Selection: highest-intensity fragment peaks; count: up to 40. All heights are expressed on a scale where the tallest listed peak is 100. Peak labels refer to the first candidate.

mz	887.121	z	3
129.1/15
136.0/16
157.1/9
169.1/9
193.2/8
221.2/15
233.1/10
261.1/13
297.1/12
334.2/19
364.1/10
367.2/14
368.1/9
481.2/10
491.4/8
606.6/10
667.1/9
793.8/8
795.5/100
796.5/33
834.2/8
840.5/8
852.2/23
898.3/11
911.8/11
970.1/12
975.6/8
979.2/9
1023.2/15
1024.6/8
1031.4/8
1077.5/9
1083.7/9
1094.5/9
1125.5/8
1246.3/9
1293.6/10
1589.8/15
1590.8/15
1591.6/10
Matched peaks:
795.5	y15²⁺ or y7
852.2	y16²⁺
334.2	b3
136.0	Imm-Y
1589.8	y15
221.2	b2
129.1	y1-H2O
1590.8	y15 13C
367.2	y3
481.2	b4
1293.6	y12
1077.5	y10-NH3
1094.5	y10
1024.6	y19-H2O²⁺
Putative peptide: GYIFLEYALPAQAQDAIKNADGYK
Est. probability: 90%
Chemical formula: C123H183N29O37 | Theoretical neutral mass: 2658.3330 Da | Backbone bonds with an ion: 8 of 23 | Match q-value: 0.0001 | Taxon: Xenopus laevis | Order not fixed by the main ion series: G1-Y2, L5-A8, P10-Q12, A13-Q14, D15-D21, G22-K24

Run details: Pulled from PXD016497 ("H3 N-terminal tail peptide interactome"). The sample was obtained from Xenopus laevis. Conditions of this sample: material: egg extract; extract: biotinylated H3.3 N-terminal tail peptide pull-down, streptavidin beads. The peptides result from digestion with trypsin. Spectra from Orbitrap Fusion, fragmentation method HCD. Fragment tolerance: 0.5 m/z.